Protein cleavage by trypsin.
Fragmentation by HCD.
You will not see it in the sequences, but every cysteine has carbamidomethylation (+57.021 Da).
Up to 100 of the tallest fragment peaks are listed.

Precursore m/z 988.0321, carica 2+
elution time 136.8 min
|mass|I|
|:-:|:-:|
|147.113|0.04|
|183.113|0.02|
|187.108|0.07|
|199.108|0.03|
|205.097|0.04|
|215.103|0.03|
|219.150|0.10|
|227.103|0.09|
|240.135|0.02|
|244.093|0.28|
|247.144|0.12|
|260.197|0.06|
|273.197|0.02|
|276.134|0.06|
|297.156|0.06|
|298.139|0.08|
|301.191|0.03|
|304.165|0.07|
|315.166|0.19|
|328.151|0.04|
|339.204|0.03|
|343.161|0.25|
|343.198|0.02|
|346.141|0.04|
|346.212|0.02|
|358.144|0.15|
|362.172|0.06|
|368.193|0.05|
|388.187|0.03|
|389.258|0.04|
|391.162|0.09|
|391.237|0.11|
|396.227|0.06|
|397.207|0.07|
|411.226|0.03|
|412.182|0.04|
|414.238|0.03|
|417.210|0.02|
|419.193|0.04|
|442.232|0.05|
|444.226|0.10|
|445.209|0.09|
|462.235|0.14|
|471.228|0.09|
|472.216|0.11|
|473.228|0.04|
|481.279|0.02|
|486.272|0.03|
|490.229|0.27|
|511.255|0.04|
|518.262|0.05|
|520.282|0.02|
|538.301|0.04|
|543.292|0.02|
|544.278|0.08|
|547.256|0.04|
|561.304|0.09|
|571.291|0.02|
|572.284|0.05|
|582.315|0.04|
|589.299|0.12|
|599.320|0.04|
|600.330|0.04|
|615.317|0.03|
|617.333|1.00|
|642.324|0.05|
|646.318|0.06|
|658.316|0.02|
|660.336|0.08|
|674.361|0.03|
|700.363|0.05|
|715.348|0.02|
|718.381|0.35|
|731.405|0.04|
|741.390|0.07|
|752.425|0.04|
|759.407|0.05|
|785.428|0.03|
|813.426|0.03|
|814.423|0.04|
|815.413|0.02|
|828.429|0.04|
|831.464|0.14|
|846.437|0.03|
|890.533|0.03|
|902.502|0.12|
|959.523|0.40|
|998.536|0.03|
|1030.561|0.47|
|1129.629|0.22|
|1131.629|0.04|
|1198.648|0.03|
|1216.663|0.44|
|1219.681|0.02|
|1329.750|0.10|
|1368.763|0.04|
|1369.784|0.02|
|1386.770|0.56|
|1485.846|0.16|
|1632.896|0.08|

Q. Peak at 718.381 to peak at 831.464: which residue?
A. That is a gap of 113.083, so it matches leucine or isoleucine (L/I) (residue mass 113.084).

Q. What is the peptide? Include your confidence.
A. GADVFVGLSVAGALTPEMLK (0.99)

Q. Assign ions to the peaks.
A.
- 147.113: y1
- 187.108: int. SV
- 199.108: int. TP
- 215.103: int. DV
- 219.150: int. VF-CO
- 227.103: int. PE
- 244.093: b3
- 247.144: int. VF
- 260.197: y2
- 304.165: int. FVG
- 315.166: a4
- 328.151: int. TPE
- 343.161: b4
- 343.198: int. GALT
- 346.212: int. VFV
- 358.144: int. PEM
- 362.172: int. DVF
- 391.237: y3
- 462.235: a5
- 471.228: int. PEML
- 472.216: b5-H2O
- 490.229: b5
- 520.282: y4
- 561.304: a6
- 571.291: b6-H2O
- 589.299: b6
- 599.320: y5-H2O
- 617.333: y5
- 646.318: b7
- 700.363: y6-H2O
- 718.381: y6
- 731.405: a8
- 741.390: b8-H2O
- 759.407: b8
- 828.429: b9-H2O
- 831.464: y7
- 846.437: b9
- 902.502: y8
- 959.523: y9
- 998.536: b11-H2O
- 1030.561: y10
- 1129.629: y11
- 1198.648: y12-H2O
- 1216.663: y12
- 1329.750: y13
- 1368.763: y14-H2O
- 1386.770: y14
- 1485.846: y15
- 1632.896: y16

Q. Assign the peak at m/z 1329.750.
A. Ion y13 is the peak at m/z 1329.750: the last 13 residues (LSVAGALTPEMLK), charge 1+.

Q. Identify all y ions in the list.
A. y1, y2, y3, y4, y5, y6, y7, y8, y9, y10, y11, y12, y13, y14, y15 and y16.

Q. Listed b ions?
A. b3, b4, b5, b6, b7, b8 and b9.

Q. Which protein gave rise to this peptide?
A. NAD-binding malic protein (AZI86_14800, A0A150WKC2, Bdellovibrio bacteriovorus), residues 263 to 282; it is shared, with other genes numbering 3.